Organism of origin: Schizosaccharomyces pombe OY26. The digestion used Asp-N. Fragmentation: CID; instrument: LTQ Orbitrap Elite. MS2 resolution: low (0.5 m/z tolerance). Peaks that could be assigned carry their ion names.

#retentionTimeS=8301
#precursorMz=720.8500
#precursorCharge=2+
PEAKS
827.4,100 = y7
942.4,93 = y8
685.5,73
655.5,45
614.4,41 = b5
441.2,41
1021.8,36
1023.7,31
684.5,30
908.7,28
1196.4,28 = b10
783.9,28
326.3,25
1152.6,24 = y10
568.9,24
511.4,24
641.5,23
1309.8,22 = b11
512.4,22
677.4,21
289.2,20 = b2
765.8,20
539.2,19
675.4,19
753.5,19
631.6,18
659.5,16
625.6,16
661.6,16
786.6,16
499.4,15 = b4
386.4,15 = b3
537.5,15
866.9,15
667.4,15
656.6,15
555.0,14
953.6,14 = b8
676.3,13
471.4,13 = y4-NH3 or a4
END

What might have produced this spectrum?
1. [+42.0106]-MDPIDPELNEIL - 0.99

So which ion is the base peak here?
Peak m/z 827.4 -> y7: the last 7 residues (PELNEIL), charge 1+.

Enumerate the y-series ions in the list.
y7, y8 and y10.

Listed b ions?
b2, b3, b4, b5, b8, b10 and b11.

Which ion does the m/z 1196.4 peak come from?
m/z 1196.4 is identified as b10, representing the first 10 residues (MDPIDPELNE), charge 1+.